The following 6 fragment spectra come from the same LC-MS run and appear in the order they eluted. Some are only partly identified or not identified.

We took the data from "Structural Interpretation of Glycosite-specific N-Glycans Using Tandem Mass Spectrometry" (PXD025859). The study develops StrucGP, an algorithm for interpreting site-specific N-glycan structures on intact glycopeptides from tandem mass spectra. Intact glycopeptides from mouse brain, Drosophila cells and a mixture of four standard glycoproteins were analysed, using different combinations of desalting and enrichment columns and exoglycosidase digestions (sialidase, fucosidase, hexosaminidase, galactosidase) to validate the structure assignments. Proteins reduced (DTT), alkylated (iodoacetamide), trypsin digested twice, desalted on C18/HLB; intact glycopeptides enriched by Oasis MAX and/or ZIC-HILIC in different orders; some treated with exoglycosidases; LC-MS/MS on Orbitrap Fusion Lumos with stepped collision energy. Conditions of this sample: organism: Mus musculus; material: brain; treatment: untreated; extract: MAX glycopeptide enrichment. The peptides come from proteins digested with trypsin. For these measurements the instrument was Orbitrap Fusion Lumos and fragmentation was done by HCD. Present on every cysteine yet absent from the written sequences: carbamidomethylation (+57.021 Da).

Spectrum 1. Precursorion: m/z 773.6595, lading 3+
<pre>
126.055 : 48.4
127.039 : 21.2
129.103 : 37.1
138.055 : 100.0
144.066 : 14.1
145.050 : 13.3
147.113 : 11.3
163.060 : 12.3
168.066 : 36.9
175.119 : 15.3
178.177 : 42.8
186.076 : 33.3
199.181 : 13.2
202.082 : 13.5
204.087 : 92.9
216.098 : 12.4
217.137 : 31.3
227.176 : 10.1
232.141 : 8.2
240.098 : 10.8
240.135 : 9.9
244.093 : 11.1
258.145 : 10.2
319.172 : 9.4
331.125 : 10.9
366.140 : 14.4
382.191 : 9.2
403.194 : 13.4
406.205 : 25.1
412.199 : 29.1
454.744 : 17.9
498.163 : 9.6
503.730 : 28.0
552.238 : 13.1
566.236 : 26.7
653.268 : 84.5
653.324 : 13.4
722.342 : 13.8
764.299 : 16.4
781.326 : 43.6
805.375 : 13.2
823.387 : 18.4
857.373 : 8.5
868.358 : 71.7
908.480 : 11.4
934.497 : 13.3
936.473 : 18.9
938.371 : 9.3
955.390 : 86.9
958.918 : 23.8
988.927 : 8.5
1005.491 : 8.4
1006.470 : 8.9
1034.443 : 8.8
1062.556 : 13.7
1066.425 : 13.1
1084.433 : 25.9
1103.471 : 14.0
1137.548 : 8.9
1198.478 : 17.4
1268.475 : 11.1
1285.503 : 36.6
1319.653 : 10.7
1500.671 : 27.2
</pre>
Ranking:
1. MLHRDS[Phospho]TISNESSQSCSSGR | 65%
Assignments:
<pre>
126.055 : 48.4 (?)
127.039 : 21.2 (?)
129.103 : 37.1 (?)
138.055 : 100.0 (?)
144.066 : 14.1 (?)
145.050 : 13.3 (?)
147.113 : 11.3 (?)
163.060 : 12.3 (?)
168.066 : 36.9 (?)
175.119 : 15.3 (y1)
178.177 : 42.8 (?)
186.076 : 33.3 (?)
199.181 : 13.2 (?)
202.082 : 13.5 (internal SN)
204.087 : 92.9 (?)
216.098 : 12.4 (internal SQ)
217.137 : 31.3 (a2)
227.176 : 10.1 (?)
232.141 : 8.2 (y2)
240.098 : 10.8 (?)
240.135 : 9.9 (?)
244.093 : 11.1 (internal NE)
258.145 : 10.2 (?)
319.172 : 9.4 (y3)
331.125 : 10.9 (internal SNE)
366.140 : 14.4 (?)
382.191 : 9.2 (b3)
403.194 : 13.4 (?)
406.205 : 25.1 (y4)
412.199 : 29.1 (b7-98^2+)
454.744 : 17.9 (?)
498.163 : 9.6 (?)
503.730 : 28.0 (?)
552.238 : 13.1 (b9-18^2+)
566.236 : 26.7 (y5)
653.268 : 84.5 (y6)
653.324 : 13.4 (b5)
722.342 : 13.8 (b6-98)
764.299 : 16.4 (y7-17)
781.326 : 43.6 (y7)
805.375 : 13.2 (?)
823.387 : 18.4 (b7-98)
857.373 : 8.5 (?)
868.358 : 71.7 (y8)
908.480 : 11.4 (?)
934.497 : 13.3 (?)
936.473 : 18.9 (b8-98)
938.371 : 9.3 (y9-17)
955.390 : 86.9 (y9)
958.918 : 23.8 (?)
988.927 : 8.5 (y18-98^2+)
1005.491 : 8.4 (?)
1006.470 : 8.9 (?)
1034.443 : 8.8 (b8)
1062.556 : 13.7 (?)
1066.425 : 13.1 (y10-18)
1084.433 : 25.9 (y10)
1103.471 : 14.0 (b9-18)
1137.548 : 8.9 (b10-98)
1198.478 : 17.4 (y11)
1268.475 : 11.1 (y12-17)
1285.503 : 36.6 (y12)
1319.653 : 10.7 (?)
1500.671 : 27.2 (?)
</pre>

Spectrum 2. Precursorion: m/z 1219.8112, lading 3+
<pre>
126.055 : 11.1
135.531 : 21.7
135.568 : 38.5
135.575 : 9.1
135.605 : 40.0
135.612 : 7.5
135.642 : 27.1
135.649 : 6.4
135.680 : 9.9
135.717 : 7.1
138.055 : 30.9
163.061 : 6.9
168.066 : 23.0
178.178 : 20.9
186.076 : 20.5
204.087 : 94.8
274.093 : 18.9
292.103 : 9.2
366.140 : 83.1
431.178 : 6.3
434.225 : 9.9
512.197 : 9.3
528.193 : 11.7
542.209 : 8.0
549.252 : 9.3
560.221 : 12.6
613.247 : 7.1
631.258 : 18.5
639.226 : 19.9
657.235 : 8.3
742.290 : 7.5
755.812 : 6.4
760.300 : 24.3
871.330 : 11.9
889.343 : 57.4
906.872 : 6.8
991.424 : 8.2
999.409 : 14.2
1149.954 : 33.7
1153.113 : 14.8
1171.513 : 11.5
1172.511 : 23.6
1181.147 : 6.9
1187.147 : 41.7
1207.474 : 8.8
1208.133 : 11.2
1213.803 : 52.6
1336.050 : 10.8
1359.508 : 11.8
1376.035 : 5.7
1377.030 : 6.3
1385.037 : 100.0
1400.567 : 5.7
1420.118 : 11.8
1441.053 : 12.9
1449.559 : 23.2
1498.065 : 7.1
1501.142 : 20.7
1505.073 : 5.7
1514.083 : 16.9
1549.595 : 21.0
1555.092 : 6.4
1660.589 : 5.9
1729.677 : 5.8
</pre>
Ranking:
1. AETEEAEEPEEDGEDNASGSASKHS[Phospho]PTEDDESAK | 75%
2. AETEEAEEPEEDGEDNASGSAS[Phospho]KHSPTEDDESAK | 10%
The fragments leave the site open.
Organism: Mus musculus
Assignments for the leading candidate:
<pre>
126.055 : 11.1 (?)
135.531 : 21.7 (?)
135.568 : 38.5 (?)
135.575 : 9.1 (?)
135.605 : 40.0 (?)
135.612 : 7.5 (?)
135.642 : 27.1 (?)
135.649 : 6.4 (?)
135.680 : 9.9 (?)
135.717 : 7.1 (?)
138.055 : 30.9 (?)
163.061 : 6.9 (?)
168.066 : 23.0 (?)
178.178 : 20.9 (?)
186.076 : 20.5 (?)
204.087 : 94.8 (?)
274.093 : 18.9 (?)
292.103 : 9.2 (?)
366.140 : 83.1 (?)
431.178 : 6.3 (b4)
434.225 : 9.9 (y4)
512.197 : 9.3 (?)
528.193 : 11.7 (internal PEEDG)
542.209 : 8.0 (b5-18)
549.252 : 9.3 (y5)
560.221 : 12.6 (b5)
613.247 : 7.1 (b6-18)
631.258 : 18.5 (b6)
639.226 : 19.9 (?)
657.235 : 8.3 (internal PEEDGE)
742.290 : 7.5 (b7-18)
755.812 : 6.4 (y13^2+)
760.300 : 24.3 (b7)
871.330 : 11.9 (b8-18)
889.343 : 57.4 (b8)
906.872 : 6.8 (y17^2+)
991.424 : 8.2 (y9)
999.409 : 14.2 (y19^2+)
1149.954 : 33.7 (y22^2+)
1153.113 : 14.8 (y32^3+)
1171.513 : 11.5 (?)
1172.511 : 23.6 (?)
1181.147 : 6.9 (?)
1187.147 : 41.7 (parent-98^3+)
1207.474 : 8.8 (y23^2+)
1208.133 : 11.2 (?)
1213.803 : 52.6 (parent-18^3+)
1336.050 : 10.8 (y26-98^2+)
1359.508 : 11.8 (b12)
1376.035 : 5.7 (y26-18^2+)
1377.030 : 6.3 (?)
1385.037 : 100.0 (y26^2+)
1400.567 : 5.7 (y27-98^2+)
1420.118 : 11.8 (?)
1441.053 : 12.9 (y27-17^2+)
1449.559 : 23.2 (y27^2+)
1498.065 : 7.1 (?)
1501.142 : 20.7 (?)
1505.073 : 5.7 (y28-18^2+)
1514.083 : 16.9 (y28^2+)
1549.595 : 21.0 (y29^2+)
1555.092 : 6.4 (b29^2+)
1660.589 : 5.9 (b15)
1729.677 : 5.8 (?)
</pre>

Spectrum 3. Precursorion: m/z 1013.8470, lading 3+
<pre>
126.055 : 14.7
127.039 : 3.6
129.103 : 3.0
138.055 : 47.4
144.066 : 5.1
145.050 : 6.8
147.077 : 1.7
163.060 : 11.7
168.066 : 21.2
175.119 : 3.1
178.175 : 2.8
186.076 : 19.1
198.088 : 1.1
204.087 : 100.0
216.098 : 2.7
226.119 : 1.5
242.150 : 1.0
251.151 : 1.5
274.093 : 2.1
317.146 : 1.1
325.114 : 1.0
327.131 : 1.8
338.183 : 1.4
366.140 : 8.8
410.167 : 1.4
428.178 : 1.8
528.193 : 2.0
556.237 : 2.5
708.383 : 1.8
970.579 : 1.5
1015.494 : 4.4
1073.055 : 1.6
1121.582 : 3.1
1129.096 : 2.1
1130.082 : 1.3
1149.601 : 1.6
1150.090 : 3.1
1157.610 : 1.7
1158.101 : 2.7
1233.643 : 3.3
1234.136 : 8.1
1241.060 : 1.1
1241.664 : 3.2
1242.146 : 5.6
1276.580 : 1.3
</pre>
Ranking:
1. QTSQQPAGPPAQQRPPPQ[Deamidated]GGPPQPGPGPQR | 15%
2. QTSQQPAGPPAQQ[Deamidated]RPPPQGGPPQPGPGPQR | 15%
3. QTSQQPAGPPAQ[Deamidated]QRPPPQGGPPQPGPGPQR | 15%
4. QTSQQPAGPPAQQRPPPQGGPPQ[Deamidated]PGPGPQR | 10%
The fragments leave the site open.
Assignments for the leading candidate:
<pre>
126.055 : 14.7 (?)
127.039 : 3.6 (?)
129.103 : 3.0 (?)
138.055 : 47.4 (?)
144.066 : 5.1 (?)
145.050 : 6.8 (?)
147.077 : 1.7 (?)
163.060 : 11.7 (?)
168.066 : 21.2 (?)
175.119 : 3.1 (y1)
178.175 : 2.8 (?)
186.076 : 19.1 (?)
198.088 : 1.1 (?)
204.087 : 100.0 (?)
216.098 : 2.7 (?)
226.119 : 1.5 (?)
242.150 : 1.0 (?)
251.151 : 1.5 (?)
274.093 : 2.1 (?)
317.146 : 1.1 (b3)
325.114 : 1.0 (?)
327.131 : 1.8 (?)
338.183 : 1.4 (?)
366.140 : 8.8 (?)
410.167 : 1.4 (?)
428.178 : 1.8 (b4-17)
528.193 : 2.0 (?)
556.237 : 2.5 (b5-17)
708.383 : 1.8 (y7)
970.579 : 1.5 (?)
1015.494 : 4.4 (?)
1073.055 : 1.6 (y21^2+)
1121.582 : 3.1 (y22^2+)
1129.096 : 2.1 (?)
1130.082 : 1.3 (?)
1149.601 : 1.6 (?)
1150.090 : 3.1 (y23^2+)
1157.610 : 1.7 (?)
1158.101 : 2.7 (?)
1233.643 : 3.3 (?)
1234.136 : 8.1 (y25^2+)
1241.060 : 1.1 (?)
1241.664 : 3.2 (?)
1242.146 : 5.6 (?)
1276.580 : 1.3 (?)
</pre>

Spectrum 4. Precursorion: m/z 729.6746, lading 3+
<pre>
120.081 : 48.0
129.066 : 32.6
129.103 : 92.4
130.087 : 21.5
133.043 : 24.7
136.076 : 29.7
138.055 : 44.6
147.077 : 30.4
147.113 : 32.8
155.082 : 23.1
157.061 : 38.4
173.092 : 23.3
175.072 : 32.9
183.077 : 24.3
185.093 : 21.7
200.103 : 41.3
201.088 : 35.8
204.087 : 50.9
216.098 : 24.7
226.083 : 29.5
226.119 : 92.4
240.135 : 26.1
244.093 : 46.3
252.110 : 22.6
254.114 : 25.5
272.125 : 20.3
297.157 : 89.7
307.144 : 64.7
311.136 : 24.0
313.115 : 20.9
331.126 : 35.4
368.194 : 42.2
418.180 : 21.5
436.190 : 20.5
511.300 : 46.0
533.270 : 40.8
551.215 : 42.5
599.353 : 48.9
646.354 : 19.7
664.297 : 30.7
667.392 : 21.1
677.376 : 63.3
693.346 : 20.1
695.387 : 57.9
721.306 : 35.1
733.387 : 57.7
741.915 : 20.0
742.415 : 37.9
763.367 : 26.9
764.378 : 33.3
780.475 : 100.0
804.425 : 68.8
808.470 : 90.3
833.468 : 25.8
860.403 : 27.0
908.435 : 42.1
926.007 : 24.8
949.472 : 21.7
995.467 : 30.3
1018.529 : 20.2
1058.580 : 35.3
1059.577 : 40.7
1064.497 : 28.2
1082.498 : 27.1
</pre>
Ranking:
1. RQSS[Phospho]VTSQSQDVASLSSPSR | 35%
2. RQS[Phospho]SVTSQSQDVASLSSPSR | 30%
The fragments leave the site open.
Assignments for the leading candidate:
<pre>
120.081 : 48.0 (?)
129.066 : 32.6 (?)
129.103 : 92.4 (?)
130.087 : 21.5 (?)
133.043 : 24.7 (?)
136.076 : 29.7 (?)
138.055 : 44.6 (?)
147.077 : 30.4 (?)
147.113 : 32.8 (?)
155.082 : 23.1 (?)
157.061 : 38.4 (?)
173.092 : 23.3 (?)
175.072 : 32.9 (?)
183.077 : 24.3 (?)
185.093 : 21.7 (?)
200.103 : 41.3 (?)
201.088 : 35.8 (?)
204.087 : 50.9 (?)
216.098 : 24.7 (?)
226.083 : 29.5 (?)
226.119 : 92.4 (?)
240.135 : 26.1 (?)
244.093 : 46.3 (?)
252.110 : 22.6 (?)
254.114 : 25.5 (?)
272.125 : 20.3 (?)
297.157 : 89.7 (?)
307.144 : 64.7 (?)
311.136 : 24.0 (?)
313.115 : 20.9 (?)
331.126 : 35.4 (?)
368.194 : 42.2 (?)
418.180 : 21.5 (?)
436.190 : 20.5 (?)
511.300 : 46.0 (?)
533.270 : 40.8 (y5)
551.215 : 42.5 (?)
599.353 : 48.9 (?)
646.354 : 19.7 (y6)
664.297 : 30.7 (?)
667.392 : 21.1 (?)
677.376 : 63.3 (?)
693.346 : 20.1 (?)
695.387 : 57.9 (?)
721.306 : 35.1 (b6-18)
733.387 : 57.7 (y7)
741.915 : 20.0 (?)
742.415 : 37.9 (?)
763.367 : 26.9 (?)
764.378 : 33.3 (?)
780.475 : 100.0 (?)
804.425 : 68.8 (y8)
808.470 : 90.3 (?)
833.468 : 25.8 (?)
860.403 : 27.0 (?)
908.435 : 42.1 (?)
926.007 : 24.8 (?)
949.472 : 21.7 (?)
995.467 : 30.3 (?)
1018.529 : 20.2 (y10)
1058.580 : 35.3 (?)
1059.577 : 40.7 (?)
1064.497 : 28.2 (?)
1082.498 : 27.1 (?)
</pre>

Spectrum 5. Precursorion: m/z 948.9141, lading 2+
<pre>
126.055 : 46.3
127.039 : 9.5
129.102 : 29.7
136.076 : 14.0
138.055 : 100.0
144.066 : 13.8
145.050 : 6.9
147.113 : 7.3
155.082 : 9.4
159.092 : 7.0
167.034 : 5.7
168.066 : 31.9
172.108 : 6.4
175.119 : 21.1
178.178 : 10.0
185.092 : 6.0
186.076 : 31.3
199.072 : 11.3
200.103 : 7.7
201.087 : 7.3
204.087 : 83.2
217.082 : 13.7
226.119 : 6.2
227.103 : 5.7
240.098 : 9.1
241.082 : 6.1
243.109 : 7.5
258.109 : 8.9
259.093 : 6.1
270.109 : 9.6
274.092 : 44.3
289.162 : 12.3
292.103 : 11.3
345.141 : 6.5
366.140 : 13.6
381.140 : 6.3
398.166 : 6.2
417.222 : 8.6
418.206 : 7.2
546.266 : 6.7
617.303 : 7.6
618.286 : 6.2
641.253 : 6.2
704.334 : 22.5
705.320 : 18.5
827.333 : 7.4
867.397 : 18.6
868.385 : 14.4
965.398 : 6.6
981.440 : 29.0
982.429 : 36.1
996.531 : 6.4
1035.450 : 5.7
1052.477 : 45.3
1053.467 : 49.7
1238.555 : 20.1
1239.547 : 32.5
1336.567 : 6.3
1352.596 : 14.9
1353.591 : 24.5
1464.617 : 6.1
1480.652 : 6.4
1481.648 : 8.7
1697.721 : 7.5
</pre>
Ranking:
1. QASEQNWAN[Deamidated]YSAEQNR | 75%
2. QASEQN[Deamidated]WANYSAEQNR | 10%
The fragments leave the site open.
Assignments for the leading candidate:
<pre>
126.055 : 46.3 (?)
127.039 : 9.5 (?)
129.102 : 29.7 (?)
136.076 : 14.0 (imm. Y)
138.055 : 100.0 (?)
144.066 : 13.8 (?)
145.050 : 6.9 (?)
147.113 : 7.3 (?)
155.082 : 9.4 (?)
159.092 : 7.0 (imm. W)
167.034 : 5.7 (?)
168.066 : 31.9 (?)
172.108 : 6.4 (a2)
175.119 : 21.1 (y1)
178.178 : 10.0 (?)
185.092 : 6.0 (?)
186.076 : 31.3 (?)
199.072 : 11.3 (?)
200.103 : 7.7 (b2)
201.087 : 7.3 (?)
204.087 : 83.2 (?)
217.082 : 13.7 (?)
226.119 : 6.2 (?)
227.103 : 5.7 (?)
240.098 : 9.1 (?)
241.082 : 6.1 (?)
243.109 : 7.5 (?)
258.109 : 8.9 (?)
259.093 : 6.1 (?)
270.109 : 9.6 (b3-17)
274.092 : 44.3 (?)
289.162 : 12.3 (y2)
292.103 : 11.3 (?)
345.141 : 6.5 (internal SEQ)
366.140 : 13.6 (?)
381.140 : 6.3 (?)
398.166 : 6.2 (b4-18)
417.222 : 8.6 (y3)
418.206 : 7.2 (?)
546.266 : 6.7 (y4)
617.303 : 7.6 (y5)
618.286 : 6.2 (?)
641.253 : 6.2 (b6-17)
704.334 : 22.5 (y6)
705.320 : 18.5 (?)
827.333 : 7.4 (b7-17)
867.397 : 18.6 (y7)
868.385 : 14.4 (?)
965.398 : 6.6 (y8-17)
981.440 : 29.0 (?)
982.429 : 36.1 (y8)
996.531 : 6.4 (?)
1035.450 : 5.7 (y9-18)
1052.477 : 45.3 (?)
1053.467 : 49.7 (y9)
1238.555 : 20.1 (?)
1239.547 : 32.5 (y10)
1336.567 : 6.3 (y11-17)
1352.596 : 14.9 (?)
1353.591 : 24.5 (y11)
1464.617 : 6.1 (y12-17)
1480.652 : 6.4 (?)
1481.648 : 8.7 (y12)
1697.721 : 7.5 (y14)
</pre>

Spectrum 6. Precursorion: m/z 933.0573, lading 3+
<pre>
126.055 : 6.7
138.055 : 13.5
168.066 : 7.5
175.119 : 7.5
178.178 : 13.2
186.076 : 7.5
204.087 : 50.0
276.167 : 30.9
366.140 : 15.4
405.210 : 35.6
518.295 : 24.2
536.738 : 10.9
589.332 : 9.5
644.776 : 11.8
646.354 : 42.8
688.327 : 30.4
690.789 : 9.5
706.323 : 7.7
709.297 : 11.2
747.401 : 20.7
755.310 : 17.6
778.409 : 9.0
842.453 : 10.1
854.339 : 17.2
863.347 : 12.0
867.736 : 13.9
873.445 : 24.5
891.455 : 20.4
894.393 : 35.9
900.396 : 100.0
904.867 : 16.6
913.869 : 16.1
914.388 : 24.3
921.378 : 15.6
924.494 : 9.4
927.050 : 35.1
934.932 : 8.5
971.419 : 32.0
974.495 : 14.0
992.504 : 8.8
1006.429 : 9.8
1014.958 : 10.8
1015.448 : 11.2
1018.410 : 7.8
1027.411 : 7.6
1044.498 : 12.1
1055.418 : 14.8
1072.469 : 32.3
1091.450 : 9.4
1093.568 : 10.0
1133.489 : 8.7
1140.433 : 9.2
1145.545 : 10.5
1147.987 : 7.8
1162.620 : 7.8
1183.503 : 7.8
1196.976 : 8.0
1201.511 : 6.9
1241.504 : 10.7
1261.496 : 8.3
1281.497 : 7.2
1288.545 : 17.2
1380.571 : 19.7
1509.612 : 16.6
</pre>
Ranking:
1. SDISERPS[Phospho]VDDVESETGS[Phospho]TGALETR | 85%
Cleavages seen: 15 of 24; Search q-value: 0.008; Order not shown by the fragments: S1-I3, S4-R6, P7-D11, G17-S18
Assignments:
<pre>
126.055 : 6.7 (?)
138.055 : 13.5 (?)
168.066 : 7.5 (?)
175.119 : 7.5 (y1)
178.178 : 13.2 (?)
186.076 : 7.5 (?)
204.087 : 50.0 (?)
276.167 : 30.9 (y2)
366.140 : 15.4 (?)
405.210 : 35.6 (y3)
518.295 : 24.2 (y4)
536.738 : 10.9 (y10^2+)
589.332 : 9.5 (y5)
644.776 : 11.8 (y12^2+)
646.354 : 42.8 (y6)
688.327 : 30.4 (b6)
690.789 : 9.5 (b12^2+)
706.323 : 7.7 (b13-98^2+)
709.297 : 11.2 (y13^2+)
747.401 : 20.7 (y7)
755.310 : 17.6 (b13^2+)
778.409 : 9.0 (?)
842.453 : 10.1 (?)
854.339 : 17.2 (b15-18^2+)
863.347 : 12.0 (b15^2+)
867.736 : 13.9 (?)
873.445 : 24.5 (y9-98)
891.455 : 20.4 (?)
894.393 : 35.9 (?)
900.396 : 100.0 (parent-98^3+)
904.867 : 16.6 (b16-18^2+)
913.869 : 16.1 (b16^2+)
914.388 : 24.3 (?)
921.378 : 15.6 (?)
924.494 : 9.4 (?)
927.050 : 35.1 (parent-18^3+)
934.932 : 8.5 (?)
971.419 : 32.0 (y9)
974.495 : 14.0 (y10-98)
992.504 : 8.8 (?)
1006.429 : 9.8 (y19-98^2+)
1014.958 : 10.8 (?)
1015.448 : 11.2 (?)
1018.410 : 7.8 (?)
1027.411 : 7.6 (b19-98^2+)
1044.498 : 12.1 (?)
1055.418 : 14.8 (y19^2+)
1072.469 : 32.3 (y10)
1091.450 : 9.4 (b21-98^2+)
1093.568 : 10.0 (?)
1133.489 : 8.7 (?)
1140.433 : 9.2 (b21^2+)
1145.545 : 10.5 (?)
1147.987 : 7.8 (b22-98^2+)
1162.620 : 7.8 (?)
1183.503 : 7.8 (?)
1196.976 : 8.0 (b22^2+)
1201.511 : 6.9 (y11)
1241.504 : 10.7 (y22^2+)
1261.496 : 8.3 (b23^2+)
1281.497 : 7.2 (b11)
1288.545 : 17.2 (y12)
1380.571 : 19.7 (b12)
1509.612 : 16.6 (b13)
</pre>